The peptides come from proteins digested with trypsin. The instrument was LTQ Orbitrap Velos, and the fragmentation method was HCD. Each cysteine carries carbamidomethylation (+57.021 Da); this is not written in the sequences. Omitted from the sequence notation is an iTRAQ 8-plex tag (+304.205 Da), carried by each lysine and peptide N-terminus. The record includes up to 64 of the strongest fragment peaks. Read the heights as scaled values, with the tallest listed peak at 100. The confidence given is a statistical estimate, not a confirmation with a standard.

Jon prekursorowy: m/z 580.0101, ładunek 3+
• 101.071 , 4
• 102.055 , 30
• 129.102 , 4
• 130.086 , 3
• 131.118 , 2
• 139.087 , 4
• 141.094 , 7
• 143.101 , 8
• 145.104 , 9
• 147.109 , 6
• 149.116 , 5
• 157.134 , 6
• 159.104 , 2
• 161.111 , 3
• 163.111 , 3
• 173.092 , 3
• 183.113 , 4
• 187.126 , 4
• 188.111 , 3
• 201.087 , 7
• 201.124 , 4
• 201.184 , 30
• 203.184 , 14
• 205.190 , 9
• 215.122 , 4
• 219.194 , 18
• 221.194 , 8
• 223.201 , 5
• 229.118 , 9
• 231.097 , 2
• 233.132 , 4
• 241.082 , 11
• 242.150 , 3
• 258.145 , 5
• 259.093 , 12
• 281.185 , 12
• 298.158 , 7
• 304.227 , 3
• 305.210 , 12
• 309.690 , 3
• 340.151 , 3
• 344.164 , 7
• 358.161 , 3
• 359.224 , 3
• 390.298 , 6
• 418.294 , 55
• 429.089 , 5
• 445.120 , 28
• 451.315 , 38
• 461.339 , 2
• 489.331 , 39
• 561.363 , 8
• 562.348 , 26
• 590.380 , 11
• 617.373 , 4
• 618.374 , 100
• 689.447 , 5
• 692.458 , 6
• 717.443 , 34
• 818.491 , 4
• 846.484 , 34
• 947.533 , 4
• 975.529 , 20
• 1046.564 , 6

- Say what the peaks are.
  y1 +K 451.315, y3 +LQ 692.458, b1 +L 418.294, b2 +A 489.331, b3 +E 618.374, b4 +V 717.443, b5 +E 846.484, b6 +E 975.529, b7 +A 1046.564, y2-18 561.363, y2-17 562.348, a1 390.298, a2 461.339, a3 590.380, a4 689.447, a5 818.491, a6 947.533, int AE-28 173.092, int AE 201.087, int EV-28 201.124, int EV 229.118, int EE-28 231.097, int EE-18 241.082, int LQ 242.150, int EE 259.093, int EVE-18 340.151, int EVE 358.161, immonium Q 101.071, immonium E 102.055, tag ion 305.210

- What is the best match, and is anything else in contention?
  LAEVEEALQK (confidence 99%)

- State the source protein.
  Keratin, type II cytoskeletal 7 (Krt7, A6KCP5, Rattus norvegicus), residues 348 to 357.